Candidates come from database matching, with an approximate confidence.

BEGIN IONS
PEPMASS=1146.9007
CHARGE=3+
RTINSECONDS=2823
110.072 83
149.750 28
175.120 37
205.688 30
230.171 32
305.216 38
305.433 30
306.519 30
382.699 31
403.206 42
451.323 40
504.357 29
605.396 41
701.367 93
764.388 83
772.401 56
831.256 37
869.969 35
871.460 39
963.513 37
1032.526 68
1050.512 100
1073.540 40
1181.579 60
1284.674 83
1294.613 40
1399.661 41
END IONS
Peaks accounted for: y1 at 175.120 | y7 at 701.367 | y8 at 772.401 | y9 at 871.460 | y13 at 1284.674 | b4 at 764.388 | b7 at 1050.512 | b8 at 1181.579 | b7-18 at 1032.526 | H immonium at 110.072 | intact tag at 305.216
Assignment: (+304.21)-ASWDQASMLPPHAVEDDGWAVVAPSPSSAR
Estimated probability: 90%
PTMs: a TMTpro tag on the N-terminus | Precursor mass error: +4.9 ppm | Explained intensity: 57% | Backbone bonds with an ion: 8 of 29 | Observed mass: 3437.680 Da

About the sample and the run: The analysed material came from Mus musculus. Conditions of this sample: material: medial prefrontal cortex. Enzymatic digestion was performed using trypsin. MS used: Orbitrap Fusion Lumos.